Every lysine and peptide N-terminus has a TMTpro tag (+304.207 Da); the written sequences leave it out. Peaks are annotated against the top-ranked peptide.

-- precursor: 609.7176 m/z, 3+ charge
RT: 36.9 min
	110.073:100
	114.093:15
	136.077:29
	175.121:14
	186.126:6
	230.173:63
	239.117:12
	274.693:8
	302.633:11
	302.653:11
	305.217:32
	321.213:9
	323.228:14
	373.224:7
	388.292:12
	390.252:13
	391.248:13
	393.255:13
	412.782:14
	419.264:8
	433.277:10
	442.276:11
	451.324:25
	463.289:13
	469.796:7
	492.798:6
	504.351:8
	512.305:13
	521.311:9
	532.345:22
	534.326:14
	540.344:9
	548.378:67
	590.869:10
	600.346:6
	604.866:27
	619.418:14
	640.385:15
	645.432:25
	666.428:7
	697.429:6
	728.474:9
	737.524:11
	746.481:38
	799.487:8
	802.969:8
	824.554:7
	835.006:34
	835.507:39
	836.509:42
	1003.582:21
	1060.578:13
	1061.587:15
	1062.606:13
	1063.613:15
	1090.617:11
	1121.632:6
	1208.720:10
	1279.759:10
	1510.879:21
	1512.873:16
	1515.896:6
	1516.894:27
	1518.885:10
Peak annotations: y2 (548.378), tag ion (305.217), b6^2 (604.866), y1 (451.324), y7 (1003.582), b7^2 (640.385), y3 (619.418), b2^2 (412.782), b1 (737.524), y8 (1090.617), b6 (1208.720), b7 (1279.759), b5^2 (540.344), y2^2 (274.693), b2 (824.554)
Rank 1: KSPGTQ(deam)APK (99%)
Modifications: deamidation on Q6; Monoisotopic mass: 1826.1083 Da; Mass error: +12.4 ppm; Intensity explained: 25%; Bonds covered: 6 of 8; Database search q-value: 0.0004; Species: Mus musculus; Order not shown by the fragments: P3-T5

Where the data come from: Organism of origin: Mus musculus. Conditions of this sample: material: whole brain. The protease here was trypsin. Instrument: Q Exactive HF-X; fragmentation: HCD.